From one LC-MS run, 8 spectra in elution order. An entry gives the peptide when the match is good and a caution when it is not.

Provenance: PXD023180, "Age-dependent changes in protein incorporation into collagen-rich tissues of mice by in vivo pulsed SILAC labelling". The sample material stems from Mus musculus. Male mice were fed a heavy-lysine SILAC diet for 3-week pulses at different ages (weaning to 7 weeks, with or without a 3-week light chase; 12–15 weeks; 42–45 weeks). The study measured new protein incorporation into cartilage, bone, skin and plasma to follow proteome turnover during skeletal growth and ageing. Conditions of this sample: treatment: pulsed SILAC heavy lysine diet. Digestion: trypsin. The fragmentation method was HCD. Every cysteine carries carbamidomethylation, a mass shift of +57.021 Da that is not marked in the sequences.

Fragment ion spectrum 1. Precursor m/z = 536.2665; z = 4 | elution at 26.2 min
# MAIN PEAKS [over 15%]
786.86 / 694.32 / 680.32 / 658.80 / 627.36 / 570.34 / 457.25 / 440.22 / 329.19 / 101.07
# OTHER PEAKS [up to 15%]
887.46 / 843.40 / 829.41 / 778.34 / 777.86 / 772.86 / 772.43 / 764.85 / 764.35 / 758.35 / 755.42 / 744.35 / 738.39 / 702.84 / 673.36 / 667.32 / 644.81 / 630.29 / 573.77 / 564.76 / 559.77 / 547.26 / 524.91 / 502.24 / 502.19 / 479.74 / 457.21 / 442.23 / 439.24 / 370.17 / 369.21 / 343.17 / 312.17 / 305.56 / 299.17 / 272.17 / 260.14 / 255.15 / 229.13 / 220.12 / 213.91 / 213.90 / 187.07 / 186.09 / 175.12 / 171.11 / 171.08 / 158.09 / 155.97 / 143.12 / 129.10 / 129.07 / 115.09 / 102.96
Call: GERGFP[Oxidation]GERGSP[Oxidation]GAQGLQGPR - 0.65 or anything else - 0.35
Neutral mass: 2141.037 Da
Interpreted peaks: 175.12 is y1+, 272.17 is y2+, 329.19 is y3+, 457.25 is y4+, 229.13 is y4++, 570.34 is y5+, 627.36 is y6+, 755.42 is y7+, 187.07 is b2+, 343.17 is b3+, 547.26 is b5+, 573.77 is b11++, 630.29 is b12++, 658.80 is b13++, 694.32 is b14++, 758.35 is b15++, 786.86 is b16++, 524.91 is b16+++, 843.40 is b17++, 158.09 is y1-NH3+, 255.15 is y2-NH3+, 312.17 is y3-NH3+, 439.24 is y4-H2O+, 440.22 is y4-NH3+, 738.39 is y7-NH3+, 564.76 is b11-H2O++, 777.86 is b16-H2O++, 778.34 is b16-NH3++, 129.07 is internal-GA, 143.12 is internal-GL-CO, 171.08 is internal-P[Oxidation]G, 171.11 is internal-GL, 186.09 is internal-QG, 299.17 is internal-QGL, 370.17 is internal-P[Oxidation]GAQ, 101.07 is imm. Q

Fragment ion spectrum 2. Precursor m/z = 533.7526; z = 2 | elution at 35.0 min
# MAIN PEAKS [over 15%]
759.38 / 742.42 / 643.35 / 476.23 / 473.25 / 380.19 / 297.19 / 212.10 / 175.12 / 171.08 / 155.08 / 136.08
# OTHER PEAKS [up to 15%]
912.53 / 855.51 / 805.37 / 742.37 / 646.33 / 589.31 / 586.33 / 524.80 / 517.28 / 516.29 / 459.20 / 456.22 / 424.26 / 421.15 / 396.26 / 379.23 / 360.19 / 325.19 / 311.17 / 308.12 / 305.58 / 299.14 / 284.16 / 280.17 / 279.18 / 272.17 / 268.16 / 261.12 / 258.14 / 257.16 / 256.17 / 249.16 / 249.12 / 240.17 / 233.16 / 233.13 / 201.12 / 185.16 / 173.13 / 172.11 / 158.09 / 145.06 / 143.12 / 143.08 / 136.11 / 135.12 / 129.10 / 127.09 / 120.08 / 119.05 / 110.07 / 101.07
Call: SGYP[Oxidation]GLP[Oxidation]GMR - 0.70 or SGYP[Oxidation]GLPGM[Oxidation]R - 0.05 or anything else - 0.25
Neutral mass: 1065.491 Da
Interpreted peaks, assuming the first: 175.12 is y1+, 476.23 is y4+, 589.31 is y5+, 646.33 is y6+, 759.38 is y7+, 380.19 is y7++, 145.06 is b2+, 308.12 is b3+, 158.09 is y1-NH3+, 459.20 is y4-NH3+, 143.08 is internal-P[Oxidation]G-CO, 171.08 is internal-P[Oxidation]G, 284.16 is internal-P[Oxidation]GL, 136.08 is imm. Y

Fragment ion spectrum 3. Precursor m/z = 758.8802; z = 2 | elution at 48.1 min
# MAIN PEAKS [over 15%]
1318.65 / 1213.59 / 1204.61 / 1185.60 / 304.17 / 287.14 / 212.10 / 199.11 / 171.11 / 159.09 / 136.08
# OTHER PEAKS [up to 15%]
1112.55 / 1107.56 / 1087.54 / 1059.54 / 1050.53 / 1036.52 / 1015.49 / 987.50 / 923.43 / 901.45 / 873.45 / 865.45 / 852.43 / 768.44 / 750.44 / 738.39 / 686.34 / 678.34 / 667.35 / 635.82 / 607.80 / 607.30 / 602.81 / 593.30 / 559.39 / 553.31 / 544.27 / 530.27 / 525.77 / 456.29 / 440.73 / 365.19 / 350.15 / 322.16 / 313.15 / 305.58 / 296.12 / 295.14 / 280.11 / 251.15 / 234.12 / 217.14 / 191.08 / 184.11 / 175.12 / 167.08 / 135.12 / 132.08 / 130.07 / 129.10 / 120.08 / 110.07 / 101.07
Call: TPNPALRN[Deamidated]GQYWV - 0.95
Monoisotopic mass: 1515.7470 Da
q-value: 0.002
Organism: Mus musculus
Neutral mass: 1515.746 Da
Order not fixed by the main ion series: T1-P2, R7-N8, G9-Q10, W12-V13
Interpreted peaks: 304.17 is y2+, 923.43 is y7+, 1036.52 is y8+, 1107.56 is y9+, 1204.61 is y10+, 602.81 is y10++, 1318.65 is y11+, 199.11 is b2+, 313.15 is b3+, 865.45 is b8+, 1050.53 is b10+, 525.77 is b10++, 1213.59 is b11+, 607.30 is b11++, 295.14 is b3-H2O+, 296.12 is b3-NH3+, 171.11 is a2+, 1185.60 is a11+, 184.11 is internal-PN-CO, 212.10 is internal-PN, 322.16 is internal-YW-CO, 350.15 is internal-YW, 553.31 is internal-PALRN[Deamidated], 101.07 is imm. Q, 136.08 is imm. Y, 159.09 is imm. W, 607.80 is b11++ 13C

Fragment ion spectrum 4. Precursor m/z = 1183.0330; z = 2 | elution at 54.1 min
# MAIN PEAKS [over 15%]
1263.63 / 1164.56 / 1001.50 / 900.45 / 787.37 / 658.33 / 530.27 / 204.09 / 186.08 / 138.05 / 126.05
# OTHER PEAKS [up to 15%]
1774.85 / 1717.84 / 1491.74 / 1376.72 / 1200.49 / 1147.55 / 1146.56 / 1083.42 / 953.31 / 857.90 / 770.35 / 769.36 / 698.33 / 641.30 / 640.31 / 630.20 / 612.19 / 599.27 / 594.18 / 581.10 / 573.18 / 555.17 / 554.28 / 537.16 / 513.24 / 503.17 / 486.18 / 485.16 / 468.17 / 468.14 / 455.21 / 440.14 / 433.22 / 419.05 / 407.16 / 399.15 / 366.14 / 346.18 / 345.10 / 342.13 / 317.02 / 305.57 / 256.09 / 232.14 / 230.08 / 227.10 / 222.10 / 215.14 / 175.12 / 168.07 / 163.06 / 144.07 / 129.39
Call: GTDNDSGPEDLVYTIEQPSNGR with an M+1 precursor - 0.99
Monoisotopic mass: 2363.0513 Da
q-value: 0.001
Organism: Mus musculus
Neutral mass: 2364.051 Da (M+1 peak)
Order not fixed by the main ion series: G1-D5, P8-E9
Interpreted peaks: 175.12 is y1+, 232.14 is y2+, 346.18 is y3+, 433.22 is y4+, 530.27 is y5+, 658.33 is y6+, 787.37 is y7+, 900.45 is y8+, 1001.50 is y9+, 1164.56 is y10+, 1263.63 is y11+, 1376.72 is y12+, 1491.74 is y13+, 1717.84 is y15+, 1774.85 is y16+, 503.17 is b5+, 1200.49 is b12+, 513.24 is y5-NH3+, 640.31 is y6-H2O+, 641.30 is y6-NH3+, 769.36 is y7-H2O+, 1146.56 is y10-H2O+, 256.09 is b3-H2O+, 485.16 is b5-H2O+, 573.18 is b6-NH3+, 630.20 is b7-NH3+, 1083.42 is b11-H2O+, 215.14 is internal-TI, 227.10 is internal-PE, 230.08 is internal-DN, 342.13 is internal-PED, 345.10 is internal-DND, 399.15 is internal-GPED, 455.21 is internal-PEDL, 554.28 is internal-PEDLV, 770.35 is y7-H2O+ 13C, 1147.55 is y10-H2O+ 13C

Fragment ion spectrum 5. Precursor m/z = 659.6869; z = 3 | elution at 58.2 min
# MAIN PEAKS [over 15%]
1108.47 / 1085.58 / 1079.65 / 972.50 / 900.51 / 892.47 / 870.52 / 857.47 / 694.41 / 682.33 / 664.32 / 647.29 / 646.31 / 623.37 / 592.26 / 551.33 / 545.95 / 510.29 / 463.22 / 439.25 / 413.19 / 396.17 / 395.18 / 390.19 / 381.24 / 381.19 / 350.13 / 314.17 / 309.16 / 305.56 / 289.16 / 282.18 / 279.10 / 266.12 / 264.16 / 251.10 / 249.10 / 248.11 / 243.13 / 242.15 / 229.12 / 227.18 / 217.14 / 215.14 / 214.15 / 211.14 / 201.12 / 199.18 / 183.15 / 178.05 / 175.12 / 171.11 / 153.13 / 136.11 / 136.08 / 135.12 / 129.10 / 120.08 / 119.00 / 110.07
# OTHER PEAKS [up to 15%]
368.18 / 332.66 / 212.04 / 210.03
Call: QHFPATPLLDYALEVEK[Label:13C(6)] - 0.99
Monoisotopic mass: 1976.0351 Da
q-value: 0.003
Organism: Mus musculus
Neutral mass: 1976.039 Da
Order not fixed by the main ion series: Q1-H2, P4-T6
Interpreted peaks: 153.13 is y1+, 282.18 is y2+, 381.24 is y3+, 510.29 is y4+, 623.37 is y5+, 694.41 is y6+, 857.47 is y7+, 972.50 is y8+, 1085.58 is y9+, 266.12 is b2+, 413.19 is b3+, 682.33 is b6+, 390.19 is b7++, 892.47 is b8+, 135.12 is y1-H2O+, 136.11 is y1-NH3+, 264.16 is y2-H2O+, 248.11 is b2-H2O+, 249.10 is b2-NH3+, 395.18 is b3-H2O+, 396.17 is b3-NH3+, 664.32 is b6-H2O+, 332.66 is b6-H2O++, 381.19 is b7-H2O++, 183.15 is internal-PL-CO, 199.18 is internal-LL-CO, 201.12 is internal-LD-CO, 211.14 is internal-PL, 215.14 is internal-LE-CO, 227.18 is internal-LL, 229.12 is internal-LD, 243.13 is internal-LE, 251.10 is internal-DY-CO, 279.10 is internal-DY, 314.17 is internal-ALE, 350.13 is internal-DYA, 439.25 is internal-PLLD, 463.22 is internal-LDYA, 110.07 is imm. H, 120.08 is imm. F, 136.08 is imm. Y

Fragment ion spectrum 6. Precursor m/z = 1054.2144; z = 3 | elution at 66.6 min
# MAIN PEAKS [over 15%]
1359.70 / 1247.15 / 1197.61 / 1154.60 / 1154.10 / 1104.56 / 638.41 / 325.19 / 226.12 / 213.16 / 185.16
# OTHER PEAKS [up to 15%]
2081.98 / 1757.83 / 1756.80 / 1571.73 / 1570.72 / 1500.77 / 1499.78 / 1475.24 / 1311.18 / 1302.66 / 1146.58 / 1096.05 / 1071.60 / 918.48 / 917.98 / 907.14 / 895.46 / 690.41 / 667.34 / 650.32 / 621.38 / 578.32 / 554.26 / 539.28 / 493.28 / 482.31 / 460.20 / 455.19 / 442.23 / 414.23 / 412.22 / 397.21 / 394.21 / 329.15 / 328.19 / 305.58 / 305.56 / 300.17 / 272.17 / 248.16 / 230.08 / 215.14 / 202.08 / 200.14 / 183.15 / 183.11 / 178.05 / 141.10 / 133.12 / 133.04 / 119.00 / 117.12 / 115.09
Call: LVDNPQVSVPFELQWMLIHCDPLRPR with an M+1 precursor - 0.90
Monoisotopic mass: 3158.6158 Da
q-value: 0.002
Organism: Mus musculus
Neutral mass: 3159.621 Da (M+1 peak)
Order not fixed by the main ion series: L1-V2, P10-E12, L13-D21, P22-R24, P25-R26
Interpreted peaks: 272.17 is y2+, 638.41 is y5+, 917.98 is y14++, 1104.56 is y17++, 1154.10 is y18++, 1197.61 is y19++, 1247.15 is y20++, 1311.18 is y21++, 1359.70 is y22++, 213.16 is b2+, 328.19 is b3+, 442.23 is b4+, 539.28 is b5+, 667.34 is b6+, 621.38 is y5-NH3+, 895.46 is y7-H2O+, 1146.58 is y9-NH3+, 1096.05 is y17-NH3++, 1302.66 is y21-NH3++, 650.32 is b6-NH3+, 185.16 is a2+, 414.23 is a4+, 202.08 is internal-DN-CO, 226.12 is internal-PQ, 230.08 is internal-DN, 325.19 is internal-PQV, 329.15 is internal-VDN, 412.22 is internal-PQVS, 455.19 is internal-DNPQ, 133.04 is imm. C(cam), 918.48 is y14++ 13C, 1154.60 is y18++ 13C

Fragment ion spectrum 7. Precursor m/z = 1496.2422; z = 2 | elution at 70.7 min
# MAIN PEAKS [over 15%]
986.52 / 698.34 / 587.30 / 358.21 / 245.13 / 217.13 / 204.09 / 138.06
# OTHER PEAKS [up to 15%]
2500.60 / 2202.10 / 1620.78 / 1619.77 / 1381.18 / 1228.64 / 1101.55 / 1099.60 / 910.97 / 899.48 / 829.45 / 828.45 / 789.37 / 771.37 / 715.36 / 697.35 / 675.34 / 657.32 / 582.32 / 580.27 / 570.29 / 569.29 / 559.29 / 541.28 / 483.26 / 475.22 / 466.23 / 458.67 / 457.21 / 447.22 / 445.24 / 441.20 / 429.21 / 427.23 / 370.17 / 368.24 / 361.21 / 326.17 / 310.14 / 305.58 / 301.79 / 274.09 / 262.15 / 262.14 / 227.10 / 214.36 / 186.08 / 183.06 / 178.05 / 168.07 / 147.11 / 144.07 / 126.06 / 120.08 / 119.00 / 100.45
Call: ETPFLSNPGTN[Deamidated]LVFEDEISALQPEVDK with an M+1 precursor - 0.55 or ETPFLSNPGTNLVFEDEISALQPEVDK with an M+2 precursor - 0.35
Neutral mass: 2990.470 Da (M+1 peak)
Interpreted peaks, assuming the first: 147.11 is y1+, 262.14 is y2+, 361.21 is y3+, 587.30 is y5+, 715.36 is y6+, 828.45 is y7+, 899.48 is y8+, 986.52 is y9+, 1099.60 is y10+, 1228.64 is y11+, 1619.77 is y14+, 2202.10 is y20+, 1101.55 is y20++, 475.22 is b4+, 675.34 is b6+, 789.37 is b7+, 569.29 is y5-H2O+, 697.35 is y6-H2O+, 698.34 is y6-NH3+, 310.14 is b3-H2O+, 457.21 is b4-H2O+, 570.29 is b5-H2O+, 657.32 is b6-H2O+, 771.37 is b7-H2O+, 447.22 is a4+, 217.13 is internal-PF-CO, 227.10 is internal-PE, 245.13 is internal-PF, 326.17 is internal-PEV, 358.21 is internal-PFL, 370.17 is internal-NPGT, 441.20 is internal-PEVD, 445.24 is internal-PFLS, 559.29 is internal-PFLSN, 120.08 is imm. F, 829.45 is y7+ 13C, 1620.78 is y14+ 13C

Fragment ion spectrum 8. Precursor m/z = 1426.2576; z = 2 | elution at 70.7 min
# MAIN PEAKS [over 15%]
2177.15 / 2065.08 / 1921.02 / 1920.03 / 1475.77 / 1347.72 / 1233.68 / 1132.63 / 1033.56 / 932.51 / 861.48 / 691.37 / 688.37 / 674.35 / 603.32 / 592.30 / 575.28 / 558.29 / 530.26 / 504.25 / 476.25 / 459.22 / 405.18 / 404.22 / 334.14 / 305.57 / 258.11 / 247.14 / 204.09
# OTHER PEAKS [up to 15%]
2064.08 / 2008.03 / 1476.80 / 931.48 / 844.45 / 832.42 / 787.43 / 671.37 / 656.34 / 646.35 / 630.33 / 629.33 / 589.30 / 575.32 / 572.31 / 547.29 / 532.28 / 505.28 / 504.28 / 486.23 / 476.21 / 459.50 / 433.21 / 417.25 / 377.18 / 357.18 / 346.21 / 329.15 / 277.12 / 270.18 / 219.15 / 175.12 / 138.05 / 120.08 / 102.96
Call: AGEFVVALGSPFSLQNTVTAGIVSTTQR with an M+1 precursor - 0.99
Monoisotopic mass: 2849.4923 Da
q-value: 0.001
Organism: Mus musculus
Neutral mass: 2850.501 Da (M+1 peak)
Order not fixed by the main ion series: A1-E3, P11-L14, G21-I22, T26-Q27
Interpreted peaks: 175.12 is y1+, 404.22 is y3+, 505.28 is y4+, 592.30 is y5+, 691.37 is y6+, 861.48 is y8+, 932.51 is y9+, 1033.56 is y10+, 1132.63 is y11+, 1233.68 is y12+, 1347.72 is y13+, 1475.77 is y14+, 1920.03 is y18+, 2064.08 is y20+, 2177.15 is y21+, 258.11 is b3+, 405.18 is b4+, 504.25 is b5+, 603.32 is b6+, 674.35 is b7+, 787.43 is b8+, 844.45 is b9+, 931.48 is b10+, 575.28 is y5-NH3+, 486.23 is b5-H2O+, 656.34 is b7-H2O+, 377.18 is a4+, 476.25 is a5+, 575.32 is a6+, 646.35 is a7+, 219.15 is internal-FV-CO, 247.14 is internal-FV, 270.18 is internal-VVA, 277.12 is internal-EF, 334.14 is internal-GEF, 346.21 is internal-FVV, 417.25 is internal-FVVA, 433.21 is internal-GEFV, 120.08 is imm. F, 1476.80 is y14+ 13C, 1921.02 is y18+ 13C, 2065.08 is y20+ 13C